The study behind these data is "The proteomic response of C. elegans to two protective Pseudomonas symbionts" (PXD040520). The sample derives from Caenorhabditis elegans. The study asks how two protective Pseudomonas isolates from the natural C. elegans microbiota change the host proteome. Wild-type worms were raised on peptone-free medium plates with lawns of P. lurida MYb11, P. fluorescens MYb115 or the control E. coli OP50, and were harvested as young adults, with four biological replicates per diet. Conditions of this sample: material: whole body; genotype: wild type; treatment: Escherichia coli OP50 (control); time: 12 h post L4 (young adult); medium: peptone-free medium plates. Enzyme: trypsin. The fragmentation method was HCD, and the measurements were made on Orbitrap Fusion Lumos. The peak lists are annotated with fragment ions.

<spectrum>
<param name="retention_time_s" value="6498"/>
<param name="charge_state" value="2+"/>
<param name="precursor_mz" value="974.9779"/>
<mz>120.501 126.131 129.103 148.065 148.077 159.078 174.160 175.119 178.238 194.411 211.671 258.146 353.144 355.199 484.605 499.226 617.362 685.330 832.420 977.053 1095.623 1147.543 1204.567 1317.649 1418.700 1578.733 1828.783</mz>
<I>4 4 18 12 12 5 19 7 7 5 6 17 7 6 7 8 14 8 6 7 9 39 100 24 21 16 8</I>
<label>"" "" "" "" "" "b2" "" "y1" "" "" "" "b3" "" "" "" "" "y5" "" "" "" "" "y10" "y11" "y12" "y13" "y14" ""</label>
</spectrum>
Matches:
#1 TGVIC[Carbamidomethyl]TIGPAC[Carbamidomethyl]SDVETLR: firm
Mods: carbamidomethylation on C5 and carbamidomethylation on C11; Calculated monoisotopic mass: 1947.9394 Da; Error: +0.9 ppm; Matched intensity: 61%; From protein: Pyruvate kinase (pyk-2, Q23539); Location: 36-53